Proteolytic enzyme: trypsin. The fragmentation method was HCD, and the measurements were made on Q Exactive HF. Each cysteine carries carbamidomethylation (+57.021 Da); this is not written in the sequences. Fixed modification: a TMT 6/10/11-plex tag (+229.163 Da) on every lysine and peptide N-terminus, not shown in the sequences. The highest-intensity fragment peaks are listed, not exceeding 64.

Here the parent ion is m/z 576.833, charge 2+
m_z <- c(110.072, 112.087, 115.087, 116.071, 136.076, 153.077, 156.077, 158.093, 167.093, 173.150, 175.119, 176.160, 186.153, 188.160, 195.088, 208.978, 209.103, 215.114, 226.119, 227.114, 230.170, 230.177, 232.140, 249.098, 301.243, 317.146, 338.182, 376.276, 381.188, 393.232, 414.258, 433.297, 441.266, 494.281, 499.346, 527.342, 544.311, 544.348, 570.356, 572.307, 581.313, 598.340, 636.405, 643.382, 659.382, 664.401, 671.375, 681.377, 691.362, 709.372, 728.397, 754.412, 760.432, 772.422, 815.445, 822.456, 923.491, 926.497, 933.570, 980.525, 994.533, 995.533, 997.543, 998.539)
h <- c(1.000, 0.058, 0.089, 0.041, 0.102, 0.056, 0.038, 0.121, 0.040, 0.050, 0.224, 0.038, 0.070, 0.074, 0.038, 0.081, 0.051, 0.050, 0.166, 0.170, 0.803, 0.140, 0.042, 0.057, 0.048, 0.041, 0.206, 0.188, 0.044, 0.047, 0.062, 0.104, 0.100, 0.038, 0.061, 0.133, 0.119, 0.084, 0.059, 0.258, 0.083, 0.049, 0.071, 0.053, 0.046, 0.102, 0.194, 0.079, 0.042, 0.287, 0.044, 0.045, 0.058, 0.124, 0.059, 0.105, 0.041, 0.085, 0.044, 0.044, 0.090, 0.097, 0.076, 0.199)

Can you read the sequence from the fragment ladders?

Neutral precursor mass: 1151.651 Da, from m/z 576.833 at charge 2+.

Beginning at water plus a proton (19.018), read the y ions from the C-terminus:
y1 175.119: +156.101 = R
y2 232.140: +57.021 = G
y? 659.382: +427.242 = an unread stretch
y? 760.432: +101.050 = T
What remains between the final y ion and the whole peptide (MH+)? 392.23 = Y with the terminal +229.16

For the b series, read from the N-terminus and start from a proton (1.007):
b1 393.232: +392.225 = Y with the terminal +229.16
b2 494.281: +101.049 = T
b3 581.313: +87.032 = S
b4 709.372: +128.059 = Q
b5 822.456: +113.084 = L/I
Mass difference, last b ion to MH+ minus H2O: 312.19 = perhaps R + R

Across the two ladders, b 822.456 to the complement of y 232.140: 99.07 = V

So the match is YTSQIVGR, and its mass works out to 1151.650 Da. Note that the steps do not separate L from I.

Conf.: 99%
Peak annotations:
m/z 112.09: imm R-NH3
m/z 136.08: imm Y
m/z 158.09: y1-NH3
m/z 175.12: y1
m/z 215.11: y2-NH3
m/z 230.17: intact tag
m/z 232.14: y2
m/z 393.23: b1
m/z 494.28: b2
m/z 581.31: b3
m/z 659.38: y6
m/z 681.38: a4
m/z 691.36: b4-H2O
m/z 709.37: b4
m/z 760.43: y7
m/z 822.46: b5